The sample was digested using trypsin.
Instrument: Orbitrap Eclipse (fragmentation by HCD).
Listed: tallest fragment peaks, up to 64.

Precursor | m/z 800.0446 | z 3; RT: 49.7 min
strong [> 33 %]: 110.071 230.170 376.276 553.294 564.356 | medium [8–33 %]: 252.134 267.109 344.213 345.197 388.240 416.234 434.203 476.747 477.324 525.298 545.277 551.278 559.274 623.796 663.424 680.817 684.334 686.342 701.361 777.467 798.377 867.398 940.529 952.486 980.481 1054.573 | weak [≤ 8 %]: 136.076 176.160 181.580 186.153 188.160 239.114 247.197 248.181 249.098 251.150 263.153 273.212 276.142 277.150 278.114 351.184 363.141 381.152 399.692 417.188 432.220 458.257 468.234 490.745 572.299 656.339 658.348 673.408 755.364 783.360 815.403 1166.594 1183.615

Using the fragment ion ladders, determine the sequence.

The precursor sits at m/z 800.0446 with charge 3+, so the neutral mass is 2397.112 Da.

We read the y series from the C-terminus, starting from water plus a proton (19.018):
y1 376.276: +357.258 = K(+229.16)
y2 477.324: +101.048 = T
y3 564.356: +87.032 = S
y4 663.424: +99.068 = V
y5 777.467: +114.043 = N
y6 940.529: +163.062 = Y
y7 1054.573: +114.044 = N
y8 1183.615: +129.042 = E
Between the last y ion and the whole peptide (MH+): 1214.50 = a gap of unknown composition

Here is the b series, read from the N-terminus and starting from a proton (1.007):
b1 345.197: +344.190 = D with the terminal +229.16
b2 416.234: +71.037 = A
b3 553.294: +137.060 = H
b4 684.334: +131.040 = M
b5 798.377: +114.043 = N

The complement of y 1183.615 lies 417.13 from b 798.377: a gap of unknown composition

What the steps support is [TMT6plex]-DAHMN<417.13>ENYNVSTK[TMT6plex]; they leave the rest open.

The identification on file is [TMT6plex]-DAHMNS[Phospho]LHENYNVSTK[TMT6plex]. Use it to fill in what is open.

Gap 417.13 -> S[Phospho]LH (417.141)
The whole peptide comes to 2397.119 Da, against 2397.112 measured.

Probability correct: 0.99
Peak annotations: 376.276 is y1, 477.324 is y2, 564.356 is y3, 663.424 is y4, 777.467 is y5, 940.529 is y6, 1054.573 is y7, 1183.615 is y8, 345.197 is b1, 416.234 is b2, 553.294 is b3, 277.150 is b3^2, 684.334 is b4, 798.377 is b5, 399.692 is b5^2, 1166.594 is y8-NH3, 867.398 is b6-H3PO4, 434.203 is b6-H3PO4^2, 980.481 is b7-H3PO4, 490.745 is b7-H3PO4^2, 559.274 is b8-H3PO4^2, 623.796 is b9-H3PO4^2, 680.817 is b10-H3PO4^2, 388.240 is a2, 525.298 is a3, 656.339 is a4, 239.114 is internal-HE-CO, 249.098 is internal-HE-H2O, 251.150 is internal-LH, 267.109 is internal-HE, 278.114 is internal-NY, 363.141 is internal-HEN-H2O, 381.152 is internal-HEN, 110.071 is Imm-H, 136.076 is Imm-Y, 230.170 is cleaved tag